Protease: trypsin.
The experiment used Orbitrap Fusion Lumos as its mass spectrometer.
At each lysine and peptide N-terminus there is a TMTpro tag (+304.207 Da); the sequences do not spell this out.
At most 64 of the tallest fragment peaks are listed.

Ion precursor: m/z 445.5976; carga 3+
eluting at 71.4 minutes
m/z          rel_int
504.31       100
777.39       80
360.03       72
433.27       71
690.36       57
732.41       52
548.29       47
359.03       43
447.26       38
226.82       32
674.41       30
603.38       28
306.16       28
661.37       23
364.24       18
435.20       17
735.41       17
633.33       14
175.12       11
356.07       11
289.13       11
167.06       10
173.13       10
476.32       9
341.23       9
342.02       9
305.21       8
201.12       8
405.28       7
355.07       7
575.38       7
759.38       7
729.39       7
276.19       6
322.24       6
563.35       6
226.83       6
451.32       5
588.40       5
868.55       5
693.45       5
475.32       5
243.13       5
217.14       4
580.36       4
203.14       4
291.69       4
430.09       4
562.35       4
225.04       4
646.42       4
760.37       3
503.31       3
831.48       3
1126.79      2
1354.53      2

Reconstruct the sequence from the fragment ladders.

Precursor record: m/z 445.5976 | charge 3+ | neutral mass 1333.771 Da.

Series: y; read from: C-terminus; start: water plus a proton (19.018):
y1 175.12: +156.10 = R
y2 306.16: +131.04 = M
y3 435.20: +129.04 = E
y4 548.29: +113.09 = L/I
y5 661.37: +113.08 = L/I
y6 732.41: +71.04 = A
y7 831.48: +99.07 = V
Difference between MH+ and the last y ion: 503.30 = possibly A + Q, after taking off the terminal +304.21 (order not shown)

Reading the b ions from the N-terminus, with a proton (1.007) as the start:
b1 433.27: +432.26 = Q with the terminal +304.21
b2 504.31: +71.04 = A
b3 603.38: +99.07 = V
b4 674.41: +71.03 = A

QAVAILEMR is the matched peptide, and its calculated mass is 1333.771 Da. Caveat: nothing in these steps tells L from I.

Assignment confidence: very high
Peak assignments: [(175.12, "y1"), (243.13, "internal LE"), (289.13, "y2-NH3"), (305.21, "intact tag"), (306.16, "y2"), (405.28, "a1"), (433.27, "b1"), (435.20, "y3"), (476.32, "a2"), (504.31, "b2"), (548.29, "y4"), (575.38, "a3"), (603.38, "b3"), (646.42, "a4"), (661.37, "y5"), (674.41, "b4"), (732.41, "y6"), (831.48, "y7")]